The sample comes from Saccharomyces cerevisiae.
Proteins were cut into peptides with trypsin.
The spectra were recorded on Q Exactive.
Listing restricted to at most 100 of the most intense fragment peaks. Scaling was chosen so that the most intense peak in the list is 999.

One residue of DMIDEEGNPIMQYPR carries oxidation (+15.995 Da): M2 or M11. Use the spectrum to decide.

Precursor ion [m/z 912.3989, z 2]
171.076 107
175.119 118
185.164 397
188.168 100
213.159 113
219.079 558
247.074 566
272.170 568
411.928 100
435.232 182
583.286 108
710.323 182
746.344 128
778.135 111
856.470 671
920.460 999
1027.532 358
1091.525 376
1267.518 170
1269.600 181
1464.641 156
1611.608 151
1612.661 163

M11 bears the modification, and the peptide is DMIDEEGNPIM(ox)QYPR. Agreement with b2 at 247.074, y7 at 920.460 and y9 at 1091.525 is found for M11 but not for M2.

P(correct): 99%
Fragment assignments: 175.119 is y1, 272.170 is y2, 435.232 is y3, 710.323 is y5, 920.460 is y7, 1091.525 is y9, 1464.641 is y12, 247.074 is b2, 1027.532 is y9-CH4SO, 219.079 is a2